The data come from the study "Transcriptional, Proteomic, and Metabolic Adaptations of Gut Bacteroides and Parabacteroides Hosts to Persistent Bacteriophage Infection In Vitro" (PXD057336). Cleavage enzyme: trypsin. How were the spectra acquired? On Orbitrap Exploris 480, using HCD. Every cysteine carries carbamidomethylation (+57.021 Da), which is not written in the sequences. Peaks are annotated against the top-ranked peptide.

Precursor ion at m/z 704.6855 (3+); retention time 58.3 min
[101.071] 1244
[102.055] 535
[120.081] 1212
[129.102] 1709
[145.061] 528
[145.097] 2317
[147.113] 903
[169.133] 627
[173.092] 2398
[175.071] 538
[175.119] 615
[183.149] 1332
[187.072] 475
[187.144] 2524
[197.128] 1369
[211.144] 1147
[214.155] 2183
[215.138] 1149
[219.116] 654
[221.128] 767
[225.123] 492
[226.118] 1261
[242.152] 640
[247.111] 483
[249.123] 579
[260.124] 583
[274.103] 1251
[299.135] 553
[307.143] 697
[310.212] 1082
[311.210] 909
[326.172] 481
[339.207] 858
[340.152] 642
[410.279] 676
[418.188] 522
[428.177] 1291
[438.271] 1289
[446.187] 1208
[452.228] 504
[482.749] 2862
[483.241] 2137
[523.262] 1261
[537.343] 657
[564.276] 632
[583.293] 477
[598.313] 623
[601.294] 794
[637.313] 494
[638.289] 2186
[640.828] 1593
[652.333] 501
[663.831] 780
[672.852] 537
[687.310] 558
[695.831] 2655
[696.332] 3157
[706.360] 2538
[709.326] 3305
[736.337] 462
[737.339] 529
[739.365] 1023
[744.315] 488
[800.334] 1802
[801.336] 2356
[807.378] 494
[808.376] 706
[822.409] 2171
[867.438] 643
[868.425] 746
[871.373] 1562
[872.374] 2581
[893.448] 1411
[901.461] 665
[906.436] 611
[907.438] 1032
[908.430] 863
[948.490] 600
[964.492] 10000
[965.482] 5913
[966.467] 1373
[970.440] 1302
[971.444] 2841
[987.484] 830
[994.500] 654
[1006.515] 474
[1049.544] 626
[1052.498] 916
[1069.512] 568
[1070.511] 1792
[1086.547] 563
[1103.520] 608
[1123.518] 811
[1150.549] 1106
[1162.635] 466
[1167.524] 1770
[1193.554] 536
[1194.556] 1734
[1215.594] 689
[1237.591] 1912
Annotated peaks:
175.119	y1
452.228	y3
523.262	y4
638.289	y5
709.326	y6
822.409	y7
893.448	y8
994.500	y9
249.123	b2
601.294	b5-H2O
221.128	a2
101.071	imm(Q)
102.055	imm(E)
120.081	imm(F)
Candidates, best first:
- FTQLEKGENATALADAYNR - 0.90
Modifications: none; Elemental formula: C91H142N26O32; Error: +3.0 ppm; Backbone bonds with an ion: 9 of 18; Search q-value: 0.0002
Probable co-eluting peptide: TASGEPGLNYLCK (2+), giving y1 147.113, b2 173.092, b3 260.124, y2 307.143, b5 446.187, y4 583.293, y7 867.438, y8 964.492, y10 1150.549, y11 1237.591